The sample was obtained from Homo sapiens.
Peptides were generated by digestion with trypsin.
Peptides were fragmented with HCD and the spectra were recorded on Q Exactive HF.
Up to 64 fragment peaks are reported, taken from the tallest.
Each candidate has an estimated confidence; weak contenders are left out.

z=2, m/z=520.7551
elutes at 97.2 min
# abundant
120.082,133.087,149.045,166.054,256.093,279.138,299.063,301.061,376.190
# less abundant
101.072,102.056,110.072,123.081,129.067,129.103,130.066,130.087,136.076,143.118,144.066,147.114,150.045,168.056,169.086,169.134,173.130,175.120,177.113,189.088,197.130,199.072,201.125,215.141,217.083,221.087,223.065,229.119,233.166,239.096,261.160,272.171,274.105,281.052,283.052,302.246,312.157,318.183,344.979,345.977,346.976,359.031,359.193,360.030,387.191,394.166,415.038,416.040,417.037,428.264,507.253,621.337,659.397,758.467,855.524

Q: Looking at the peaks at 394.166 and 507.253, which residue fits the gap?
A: The match is leucine or isoleucine (L/I): gap 113.087, residue mass 113.084.

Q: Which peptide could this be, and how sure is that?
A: {"DTGIFLDLM[Oxidation]": "99%"}

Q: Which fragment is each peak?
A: 102.056 [y1-CH4SO] | 120.082 [imm(F)] | 166.054 [y1] | 189.088 [a2] | 199.072 [b2-H2O] | 215.141 [y2-CH4SO] | 217.083 [b2] | 256.093 [b3-H2O] | 274.105 [b3] | 279.138 [y2] | 318.183 [int GIF] | 359.193 [a4] | 376.190 [int FLD] | 387.191 [b4] | 394.166 [y3] | 507.253 [y4]